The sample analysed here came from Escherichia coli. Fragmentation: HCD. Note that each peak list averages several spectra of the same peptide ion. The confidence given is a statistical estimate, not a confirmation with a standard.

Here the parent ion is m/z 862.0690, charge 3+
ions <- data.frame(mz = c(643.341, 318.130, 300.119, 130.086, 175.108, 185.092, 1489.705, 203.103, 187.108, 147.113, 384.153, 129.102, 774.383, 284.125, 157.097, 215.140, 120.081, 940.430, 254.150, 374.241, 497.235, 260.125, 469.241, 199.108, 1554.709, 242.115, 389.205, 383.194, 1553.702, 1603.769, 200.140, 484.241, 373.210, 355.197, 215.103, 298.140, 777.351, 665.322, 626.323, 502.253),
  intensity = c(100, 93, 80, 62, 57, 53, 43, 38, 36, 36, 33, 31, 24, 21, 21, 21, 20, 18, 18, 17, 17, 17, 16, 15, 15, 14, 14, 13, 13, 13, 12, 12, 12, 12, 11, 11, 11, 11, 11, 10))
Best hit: TTDVTGTIELPEGVEMVMPGDNIK plus a potassium ion in place of a proton (+37.956 Da), site not determined
Chance of being right: 90%
Other contenders: none found
What each peak is:
ion	m/z
y1	147.113
y3	374.241
y6	643.341
y7	774.383
y14²⁺	777.351
b2	203.103
b3	318.130
y1-H2O	129.102
y1-NH3	130.086
y6-NH3	626.323
b2-H2O	185.092
b3-H2O	300.119
a2	175.108
internal GV	157.097
internal DV-CO	187.108
internal DV	215.103
internal TI	215.140
internal TGT-H2O	242.115
internal TGT	260.125
internal PEG	284.125
internal TGTI	373.210
internal PEGV	383.194
internal PGDN	384.153
internal PGDNI	497.235